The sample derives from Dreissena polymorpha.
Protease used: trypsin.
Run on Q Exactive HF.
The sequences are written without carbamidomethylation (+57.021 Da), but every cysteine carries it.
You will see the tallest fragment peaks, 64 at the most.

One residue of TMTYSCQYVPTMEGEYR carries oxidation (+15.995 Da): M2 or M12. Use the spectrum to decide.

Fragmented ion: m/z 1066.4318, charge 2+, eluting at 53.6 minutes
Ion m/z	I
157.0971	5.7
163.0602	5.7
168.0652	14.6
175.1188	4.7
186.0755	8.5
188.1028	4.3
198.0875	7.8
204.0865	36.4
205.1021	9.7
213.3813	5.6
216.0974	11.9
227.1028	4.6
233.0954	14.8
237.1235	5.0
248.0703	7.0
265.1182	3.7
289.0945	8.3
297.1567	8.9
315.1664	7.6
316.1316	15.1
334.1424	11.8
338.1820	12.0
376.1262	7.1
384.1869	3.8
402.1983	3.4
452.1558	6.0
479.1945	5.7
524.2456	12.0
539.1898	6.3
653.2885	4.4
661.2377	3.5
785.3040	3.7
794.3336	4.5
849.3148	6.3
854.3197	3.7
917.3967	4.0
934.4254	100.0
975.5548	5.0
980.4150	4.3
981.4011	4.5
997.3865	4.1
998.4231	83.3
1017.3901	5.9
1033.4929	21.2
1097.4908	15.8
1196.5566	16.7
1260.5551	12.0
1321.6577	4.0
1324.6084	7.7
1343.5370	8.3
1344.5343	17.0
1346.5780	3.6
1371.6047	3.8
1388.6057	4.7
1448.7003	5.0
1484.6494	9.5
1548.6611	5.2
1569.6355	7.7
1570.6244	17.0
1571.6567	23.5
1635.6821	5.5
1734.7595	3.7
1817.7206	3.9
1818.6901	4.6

Putting the modification on M12 matches b2 at 233.0954, y8 at 998.4231 and y9 at 1097.4908; putting it on M2 does not. The site of modification is M12; the peptide is TMTYSCQYVPTM(ox)EGEYR.

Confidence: high, 90%
What each peak is: y1 at 175.1188, a2 at 205.1021, b2 at 233.0954, b3-H2O at 316.1316, b3 at 334.1424, y2 at 338.1820, internal SCQ at 376.1262, internal CQY at 452.1558, b4-H2O at 479.1945, y4 at 524.2456, internal YSCQ at 539.1898, y5 at 653.2885, b7-H2O at 854.3197, y8-CH4SO at 934.4254, y8-H2O at 980.4150, y8-NH3 at 981.4011, y8 at 998.4231, y9-CH4SO at 1033.4929, y9 at 1097.4908, y10-CH4SO at 1196.5566, y10 at 1260.5551, y11-CH4SO at 1324.6084, y11 at 1388.6057, y12-CH4SO at 1484.6494, y13 at 1635.6821